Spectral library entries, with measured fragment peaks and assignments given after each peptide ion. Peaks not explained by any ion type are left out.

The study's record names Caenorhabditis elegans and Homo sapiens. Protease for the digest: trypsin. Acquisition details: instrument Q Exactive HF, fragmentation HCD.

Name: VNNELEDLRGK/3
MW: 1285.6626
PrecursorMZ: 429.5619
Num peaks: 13
102.0554 19 immonium E
129.1025 78 y(1)-H2O
130.0865 49 y(1)-NH3
147.1128 100 y(1)
187.1078 16 y(2)-NH3
196.1082 18 b(2)-H2O
197.0920 27 b(2)-NH3
214.1187 42 b(2)
237.1630 13 y(4)^2
473.3192 21 y(4)
588.3478 15 y(5)
717.3907 23 y(6)
830.4736 12 y(7)
Chance of being right: 99%

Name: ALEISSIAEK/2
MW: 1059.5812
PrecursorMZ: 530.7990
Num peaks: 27
84.0450 9 immonium E-H2O
84.0815 7 immonium K-NH3
86.0970 66 immonium L/I
102.0555 15 immonium E
129.1024 29 y(1)-H2O
130.0860 6 y(1)-NH3
147.1130 14 y(1)
157.1336 100 a(2)
183.1130 4 int IS-H2O
185.1285 57 b(2)
201.0877 4 int AE
201.1236 8 int IS
215.1391 13 int LE-CO
243.1334 8 int LE
258.1451 7 y(2)-H2O
270.1446 9 int ISS-H2O
276.1546 8 y(2)
288.1548 5 int ISS
314.1711 14 b(3)
347.1919 21 y(3)
359.1920 5 int SSIA
460.2743 5 y(4)
547.3086 8 y(5)
634.3400 23 y(6)
747.4227 17 y(7)
858.4536 5 y(8)-H2O
876.4689 18 y(8)
Chance of being right: 99%

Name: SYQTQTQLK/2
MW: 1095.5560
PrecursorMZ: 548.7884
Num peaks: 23
84.0450 13 immonium Q-NH3
84.0814 10 immonium K-NH3
86.0969 9 immonium L/I
101.0715 31 immonium Q
129.1025 27 y(1)-H2O
130.0867 7 y(1)-NH3
136.0758 55 immonium Y
147.1127 17 y(1)
212.1024 6 int QT-H2O
223.1079 100 a(2)
230.1136 12 int QT
251.1028 10 b(2)
260.1971 7 y(2)
371.2279 3 y(3)-NH3
388.2555 4 y(3)
414.7321 13 y(7)-H2O^2
489.3048 13 y(4)
600.3300 4 y(5)-NH3
617.3589 4 y(5)
718.4098 16 y(6)
828.4607 5 y(7)-H2O
829.4429 10 y(7)-NH3
846.4678 8 y(7)
Chance of being right: 99%

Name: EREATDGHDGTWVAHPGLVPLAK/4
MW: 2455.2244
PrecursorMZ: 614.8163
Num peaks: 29
169.1338 24 int VP-CO
183.1492 20 int PL-CO
197.1285 13 int VP
201.1236 32 y(2)-NH3
211.1442 21 int PL
218.1500 41 y(2)
268.1656 29 int PGL
282.1805 15 int PLA
367.2349 20 int PGLV
397.7601 43 y(8)^2
428.2870 100 y(4)
448.6972 14 b(8)^2
506.2091 33 b(9)^2
534.7232 18 b(10)^2
576.2397 41 b(11)-H2O^2
585.2438 37 b(11)^2
606.2687 33 b(17)^3
643.9662 35 b(18)^3
669.2778 21 b(12)-H2O^2
676.9890 25 b(19)^3
678.2840 27 b(12)^2
697.4662 24 y(7)
702.3070 48 b(6)
727.8175 25 b(13)^2
754.3357 13 b(14)-H2O^2
759.3275 34 b(7)
763.3376 30 b(14)^2
794.5154 52 y(8)
831.8635 12 b(15)^2
Chance of being right: 99%